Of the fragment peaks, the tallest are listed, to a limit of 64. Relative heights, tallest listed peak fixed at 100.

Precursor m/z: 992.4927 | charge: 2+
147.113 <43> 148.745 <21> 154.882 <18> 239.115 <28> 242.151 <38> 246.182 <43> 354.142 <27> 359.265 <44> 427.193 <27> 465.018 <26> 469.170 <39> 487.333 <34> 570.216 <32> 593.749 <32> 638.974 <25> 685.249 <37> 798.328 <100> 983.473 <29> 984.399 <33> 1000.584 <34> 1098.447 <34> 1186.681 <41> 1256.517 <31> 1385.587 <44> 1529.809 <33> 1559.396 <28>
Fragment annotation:
y1+ 147.113
y2+ 246.182
y3+ 359.265
y4+ 487.333
y9+ 1000.584
y10+ 1186.681
y13+ 1529.809
b5+ 570.216
b6+ 685.249
b7+ 798.328
b8+ 984.399
b9+ 1098.447
b11+ 1256.517
precursor-H2O++ 983.473
int. TH 239.115
int. QI 242.151
int. THD 354.142
int. THDD 469.170
Call: SETHDDLWNSAQIQLVK
Est. probability: 0.99
Elemental formula: C86H134N24O30
Precursor mass error: +0.5 ppm
Explained intensity: 76%
Measured neutral mass: 1982.971 Da
Order not shown by the fragments: S1-H4, S10-A11, Q12-I13

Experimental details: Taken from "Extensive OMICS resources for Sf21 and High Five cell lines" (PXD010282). The study's record names Spodoptera frugiperda and Trichoplusia ni. Proteolysis: trypsin. Peaks come from MaxQuant's processed lists, in which most multiply charged fragments are given as 1+.